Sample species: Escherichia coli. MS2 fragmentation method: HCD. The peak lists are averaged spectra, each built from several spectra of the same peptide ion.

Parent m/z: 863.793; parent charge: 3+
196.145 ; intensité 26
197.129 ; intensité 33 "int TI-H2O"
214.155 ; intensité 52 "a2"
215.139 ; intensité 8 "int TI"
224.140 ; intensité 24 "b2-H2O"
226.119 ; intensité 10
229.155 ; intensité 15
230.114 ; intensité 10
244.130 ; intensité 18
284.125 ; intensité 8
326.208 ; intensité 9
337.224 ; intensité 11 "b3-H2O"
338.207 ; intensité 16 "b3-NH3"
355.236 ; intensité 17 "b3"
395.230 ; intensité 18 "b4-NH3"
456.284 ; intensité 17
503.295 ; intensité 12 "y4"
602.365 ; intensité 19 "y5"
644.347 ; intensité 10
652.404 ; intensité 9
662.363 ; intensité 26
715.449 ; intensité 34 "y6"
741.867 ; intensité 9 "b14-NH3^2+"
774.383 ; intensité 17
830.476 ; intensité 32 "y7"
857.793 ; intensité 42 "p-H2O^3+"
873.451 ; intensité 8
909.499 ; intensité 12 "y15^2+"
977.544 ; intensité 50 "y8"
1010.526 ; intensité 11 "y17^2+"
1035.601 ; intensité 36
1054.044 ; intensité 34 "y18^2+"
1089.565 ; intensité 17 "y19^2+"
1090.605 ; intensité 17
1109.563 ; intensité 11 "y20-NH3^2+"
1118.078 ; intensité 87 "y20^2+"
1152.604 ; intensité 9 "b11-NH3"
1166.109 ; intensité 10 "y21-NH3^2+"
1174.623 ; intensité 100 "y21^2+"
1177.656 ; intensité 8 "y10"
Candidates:
#1 QLLGASSDRLQENSLFDIVNTIR | very high, 99%
Mods: none; Calculated monoisotopic mass: 2588.3558 Da; Share of listed intensity explained: 74%; Cleavages seen: 12 of 22; Protein: Protease 4 (sppA, P08395); Organism: Escherichia coli; Order not shown by the fragments: Q1-L2, S7-D8, R9-N13, S14-L15, N20-R23